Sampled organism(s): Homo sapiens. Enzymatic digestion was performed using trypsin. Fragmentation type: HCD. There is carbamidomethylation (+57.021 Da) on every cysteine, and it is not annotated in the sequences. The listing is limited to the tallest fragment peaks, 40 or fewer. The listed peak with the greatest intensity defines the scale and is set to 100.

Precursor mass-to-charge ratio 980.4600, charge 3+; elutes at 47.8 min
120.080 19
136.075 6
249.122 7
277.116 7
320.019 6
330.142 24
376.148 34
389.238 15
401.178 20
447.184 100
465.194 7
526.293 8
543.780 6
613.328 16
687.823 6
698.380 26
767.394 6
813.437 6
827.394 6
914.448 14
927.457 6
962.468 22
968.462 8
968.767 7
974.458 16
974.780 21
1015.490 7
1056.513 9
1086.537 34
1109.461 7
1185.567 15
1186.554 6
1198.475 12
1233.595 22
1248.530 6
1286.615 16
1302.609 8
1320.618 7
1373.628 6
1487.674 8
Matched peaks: 389.238 (y3), 526.293 (y4), 613.328 (y5), 813.437 (y7), 1056.513 (y9), 1185.567 (y10), 1286.615 (y11), 1373.628 (y12), 1487.674 (y13), 401.178 (b3), 698.380 (b6), 914.448 (b8), 1015.490 (b9), 1086.537 (b10), 543.780 (b10++), 1233.595 (b11), 1320.618 (b12), 767.394 (b7-H2O), 1302.609 (b12-H2O), 974.458 (precursor-NH3+++), 120.080 (immonium F)
First choice: ERDALLSETAFSMNSTEENSLSHLEK isolated at M+1 - strong
Mods: none
Molecular formula: C122H196N34O48S
Calculated mass: 2937.3662 Da
Bond coverage: 16 of 25
Protein: Golgin subfamily B member 1 (GOLGB1, Q14789)
Protein positions: 2780-2805
Organism: Homo sapiens